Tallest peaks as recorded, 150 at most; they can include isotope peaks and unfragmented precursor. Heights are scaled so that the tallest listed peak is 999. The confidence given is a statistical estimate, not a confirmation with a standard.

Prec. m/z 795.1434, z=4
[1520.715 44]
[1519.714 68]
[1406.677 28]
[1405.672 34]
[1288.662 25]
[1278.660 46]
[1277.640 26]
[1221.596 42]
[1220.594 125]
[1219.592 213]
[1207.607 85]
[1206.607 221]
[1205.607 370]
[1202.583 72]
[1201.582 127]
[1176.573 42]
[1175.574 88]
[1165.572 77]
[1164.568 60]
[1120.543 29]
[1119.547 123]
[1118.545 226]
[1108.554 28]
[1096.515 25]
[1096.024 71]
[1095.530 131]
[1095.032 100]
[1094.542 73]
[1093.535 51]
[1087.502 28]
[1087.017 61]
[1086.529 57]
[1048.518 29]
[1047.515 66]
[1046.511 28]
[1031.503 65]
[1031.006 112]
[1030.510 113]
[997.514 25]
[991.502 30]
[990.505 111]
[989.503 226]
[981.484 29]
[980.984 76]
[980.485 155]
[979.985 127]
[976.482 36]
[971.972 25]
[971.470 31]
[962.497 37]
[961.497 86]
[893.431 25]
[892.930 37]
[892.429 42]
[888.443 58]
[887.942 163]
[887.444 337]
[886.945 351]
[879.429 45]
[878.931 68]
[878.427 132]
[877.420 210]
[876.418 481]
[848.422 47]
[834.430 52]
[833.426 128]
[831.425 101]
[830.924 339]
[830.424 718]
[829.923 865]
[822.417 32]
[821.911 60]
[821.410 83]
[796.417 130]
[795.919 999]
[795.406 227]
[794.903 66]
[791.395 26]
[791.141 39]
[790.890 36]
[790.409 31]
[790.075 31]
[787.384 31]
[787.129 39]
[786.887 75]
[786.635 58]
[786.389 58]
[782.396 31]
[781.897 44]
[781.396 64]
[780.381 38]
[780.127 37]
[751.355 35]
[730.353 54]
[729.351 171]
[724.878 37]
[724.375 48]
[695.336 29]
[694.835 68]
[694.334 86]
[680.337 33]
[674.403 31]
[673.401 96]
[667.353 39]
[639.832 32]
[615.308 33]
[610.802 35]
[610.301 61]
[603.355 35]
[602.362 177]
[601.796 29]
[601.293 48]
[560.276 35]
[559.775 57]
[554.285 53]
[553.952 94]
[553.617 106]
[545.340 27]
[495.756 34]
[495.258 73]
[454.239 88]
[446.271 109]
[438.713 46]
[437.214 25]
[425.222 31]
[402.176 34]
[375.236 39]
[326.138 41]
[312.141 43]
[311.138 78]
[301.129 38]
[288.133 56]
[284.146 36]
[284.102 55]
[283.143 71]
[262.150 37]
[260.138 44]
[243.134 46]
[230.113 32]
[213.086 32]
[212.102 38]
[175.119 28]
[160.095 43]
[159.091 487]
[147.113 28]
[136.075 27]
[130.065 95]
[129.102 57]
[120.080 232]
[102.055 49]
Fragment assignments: 175.119 y1 +R | 262.150 y2 +S | 375.236 y3 +L | 446.271 y4 +A | 545.340 y5 +V | 602.362 y6 +G | 673.401 y7 +A | 833.426 y8 +C(+57.02) | 1108.554 y10 +FQ | 1205.607 y11 +P | 667.353 y12 2+ +K | 724.375 y13 2+ +N | 781.396 y14 2+ +N | 829.923 y15 2+ +P | 553.617 y15 3+ | 886.945 y16 2+ +N | 979.985 y17 2+ +W | 1030.510 y18 2+ +T | 615.308 b5 | 729.351 b7 +GG | 876.418 b8 +F | 438.713 b8 2+ | 989.503 b9 +I | 495.258 b9 2+ | 1118.545 b10 +E | 559.775 b10 2+ | 1219.592 b11 +T | 610.301 b11 2+ | 1405.672 b12 +W | 1519.714 b13 +N | 821.410 y15-NH3 2+ | 971.470 y17-NH3 2+ | 1201.582 b11-H2O | 601.293 b11-H2O 2+ | 694.334 b12-H2O 2+ | 751.355 b13-H2O 2+ | 848.422 a8 | 790.890 precursor-NH3 4+ | 212.102 int NP | 243.134 int IE | 260.138 int TW-CO | 288.133 int TW | 301.129 int WN | 402.176 int TWN | 454.239 int PNNK | 102.055 imm. E | 120.080 imm. F | 159.091 imm. W | 160.095 imm. W iso1 | 495.756 b9 2+ iso1 | 553.952 y15 3+ iso1 | 554.285 y15 3+ iso2 | 560.276 b10 2+ iso1 | 601.796 b11-H2O 2+ iso1 | 610.802 b11 2+ iso1 | 674.403 y7 iso1 | 694.835 b12-H2O 2+ iso1 | 695.336 b12-H2O 2+ iso2 | 724.878 y13 2+ iso1 | 730.353 b7 iso1 | 781.897 y14 2+ iso1 | 782.396 y14 2+ iso2 | 791.141 precursor-NH3 4+ iso1 | 791.395 precursor-NH3 4+ iso2 | 821.911 y15-NH3 2+ iso1 | 822.417 y15-NH3 2+ iso2 | 830.424 y15 2+ iso1 | 830.924 y15 2+ iso2 | 831.425 y15 2+ iso3 | 834.430 y8 iso1 | 877.420 b8 iso1 | 878.427 b8 iso2 | 879.429 b8 iso3 | 887.444 y16 2+ iso1 | 887.942 y16 2+ iso2 | 888.443 y16 2+ iso3 | 971.972 y17-NH3 2+ iso1 | 980.485 y17 2+ iso1 | 980.984 y17 2+ iso2 | 981.484 y17 2+ iso3 | 990.505 b9 iso1 | 991.502 b9 iso2 | 1031.006 y18 2+ iso1 | 1031.503 y18 2+ iso2 | 1119.547 b10 iso1 | 1120.543 b10 iso2 | 1202.583 b11-H2O iso1 | 1206.607 y11 iso1 | 1207.607 y11 iso2 | 1220.594 b11 iso1 | 1221.596 b11 iso2 | 1406.677 b12 iso1 | 1520.715 b13 iso1
Proposed sequence: RIESEGGFIETWNPNNKPFQC(+57.02)AGVALSR, firm
Theoretical neutral mass: 3176.5462 Da; Matched intensity: 72%; Cleavages seen: 21 of 27; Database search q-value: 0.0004; Order taken from the database: R1-E5, F19-Q20

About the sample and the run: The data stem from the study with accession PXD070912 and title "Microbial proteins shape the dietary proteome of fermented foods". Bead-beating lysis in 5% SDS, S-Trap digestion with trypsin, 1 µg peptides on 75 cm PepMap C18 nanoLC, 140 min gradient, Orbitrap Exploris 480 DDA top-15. The protease here was trypsin. Recorded with HCD fragmentation (instrument: Orbitrap Exploris 480).